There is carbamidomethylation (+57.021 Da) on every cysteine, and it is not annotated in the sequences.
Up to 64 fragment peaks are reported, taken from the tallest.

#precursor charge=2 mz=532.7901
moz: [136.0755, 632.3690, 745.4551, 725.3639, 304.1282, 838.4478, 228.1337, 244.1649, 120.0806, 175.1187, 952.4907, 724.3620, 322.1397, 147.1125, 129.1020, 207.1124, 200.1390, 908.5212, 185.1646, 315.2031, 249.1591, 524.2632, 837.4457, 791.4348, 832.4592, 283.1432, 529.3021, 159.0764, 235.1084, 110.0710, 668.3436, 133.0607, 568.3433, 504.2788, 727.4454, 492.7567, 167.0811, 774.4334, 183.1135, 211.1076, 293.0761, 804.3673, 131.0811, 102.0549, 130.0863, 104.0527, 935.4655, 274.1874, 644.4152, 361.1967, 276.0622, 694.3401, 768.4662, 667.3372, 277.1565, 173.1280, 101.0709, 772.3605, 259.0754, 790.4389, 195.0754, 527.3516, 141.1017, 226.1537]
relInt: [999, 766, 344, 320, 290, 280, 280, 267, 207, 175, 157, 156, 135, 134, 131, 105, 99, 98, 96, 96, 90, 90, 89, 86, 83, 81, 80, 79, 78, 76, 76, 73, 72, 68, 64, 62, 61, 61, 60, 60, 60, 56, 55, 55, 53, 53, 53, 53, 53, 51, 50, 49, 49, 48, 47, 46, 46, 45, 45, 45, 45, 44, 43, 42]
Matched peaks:
- E immonium, 102.0549
- Y immonium, 136.0755
- y1+, 175.1187
- a2+, 200.1390
- b2-NH3+, 211.1076
- b2+, 228.1337
- y2+, 274.1874
- int GYT-H2O, 304.1282
- int GYT, 322.1397
- y4+, 504.2788
- y5+, 667.3372
- y6+, 724.3620
- y7+, 837.4457
Interpretation: INLGYTEVR
Certainty: confident
Modifications: none
Molecular formula: C47H77N13O15
Calculated monoisotopic mass: 1063.5662 Da
Error: -0.5 ppm
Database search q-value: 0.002
Measured neutral mass: 1063.566 Da
Residues whose order the peaks leave open: I1-N2, T6-E7

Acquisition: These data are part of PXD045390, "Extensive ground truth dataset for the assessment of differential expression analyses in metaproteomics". The proteins underwent trypsin digestion. These are HCD spectra acquired on Orbitrap Exploris 480.